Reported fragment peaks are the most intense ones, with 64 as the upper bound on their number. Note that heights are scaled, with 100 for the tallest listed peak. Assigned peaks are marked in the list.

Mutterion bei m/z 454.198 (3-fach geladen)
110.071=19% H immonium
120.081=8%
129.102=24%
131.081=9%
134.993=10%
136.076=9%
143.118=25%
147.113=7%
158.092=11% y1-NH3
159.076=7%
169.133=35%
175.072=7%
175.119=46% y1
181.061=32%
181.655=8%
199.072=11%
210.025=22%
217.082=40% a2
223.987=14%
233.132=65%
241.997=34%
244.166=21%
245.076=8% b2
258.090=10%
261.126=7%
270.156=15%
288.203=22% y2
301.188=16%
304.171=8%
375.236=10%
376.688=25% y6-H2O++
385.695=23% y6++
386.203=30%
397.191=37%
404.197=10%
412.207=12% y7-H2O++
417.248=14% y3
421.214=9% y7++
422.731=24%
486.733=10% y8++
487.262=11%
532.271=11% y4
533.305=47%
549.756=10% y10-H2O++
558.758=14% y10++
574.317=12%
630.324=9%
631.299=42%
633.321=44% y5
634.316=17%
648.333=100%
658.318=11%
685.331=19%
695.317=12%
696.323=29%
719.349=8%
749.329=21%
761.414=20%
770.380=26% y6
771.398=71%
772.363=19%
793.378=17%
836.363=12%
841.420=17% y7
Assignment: DEGSMAHTDELR [near certain, 99%]
Modified residues: none
Monoisotopic mass: 1359.5725 Da
Bonds covered: 9 of 11
Protein match: Riboflavin biosynthesis protein RibBA (ribBA, P9WHF1)
Location: 171-182
Probably mixed in: M[Oxidation]IDGTSLR (2+), giving b2 261.13, y3 375.24, y5 533.31, y6 648.33, y7 761.41

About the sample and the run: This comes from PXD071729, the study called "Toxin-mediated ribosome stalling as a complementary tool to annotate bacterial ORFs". Taxonomy: Mycobacterium tuberculosis H37Rv. Digest: trypsin. Instrument | Orbitrap Eclipse.